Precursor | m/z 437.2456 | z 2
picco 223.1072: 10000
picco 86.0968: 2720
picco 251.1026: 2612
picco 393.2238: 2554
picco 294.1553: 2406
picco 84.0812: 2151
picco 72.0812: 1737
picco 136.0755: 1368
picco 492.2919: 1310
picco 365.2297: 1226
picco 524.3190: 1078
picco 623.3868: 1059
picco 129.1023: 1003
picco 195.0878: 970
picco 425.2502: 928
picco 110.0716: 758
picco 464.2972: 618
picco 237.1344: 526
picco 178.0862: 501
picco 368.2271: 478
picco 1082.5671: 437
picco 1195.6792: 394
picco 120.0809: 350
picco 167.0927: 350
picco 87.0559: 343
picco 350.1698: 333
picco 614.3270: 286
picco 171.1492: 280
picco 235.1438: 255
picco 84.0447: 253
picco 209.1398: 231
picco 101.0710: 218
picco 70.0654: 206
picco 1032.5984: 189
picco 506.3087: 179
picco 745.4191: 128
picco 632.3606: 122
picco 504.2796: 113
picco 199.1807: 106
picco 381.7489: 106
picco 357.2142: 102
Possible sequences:
1. SYVVGHVL, 99%
Mods: none
Calculated monoisotopic mass: 872.4756 Da
Precursor error: +1.2 ppm
Intensity explained: 73%
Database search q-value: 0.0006
From protein: Spindle and centriole-associated protein 1 (SPICE1, Q8N0Z3)
Residues: 278-285
Organism: Homo sapiens
Residues the ladder does not order: S1-Y2, H6-L8
Fragment assignments:
* 223.1072 = a2
* 86.0968 = imm. L/I
* 251.1026 = b2
* 393.2238 = internal VVGH
* 294.1553 = internal VGH
* 72.0812 = imm. V
* 136.0755 = imm. Y
* 524.3190 = y5
* 623.3868 = y6
* 195.0878 = internal GH
* 425.2502 = y4
* 110.0716 = imm. H
* 237.1344 = internal HV
* 368.2271 = y3
* 167.0927 = internal GH-CO
* 350.1698 = b3
* 209.1398 = internal HV-CO

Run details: Organism: Homo sapiens. Sample details: extract: MHC class I immunoprecipitated peptides. No protease step here; the peptides were measured undigested. Mass spectrometer used: orbitrap.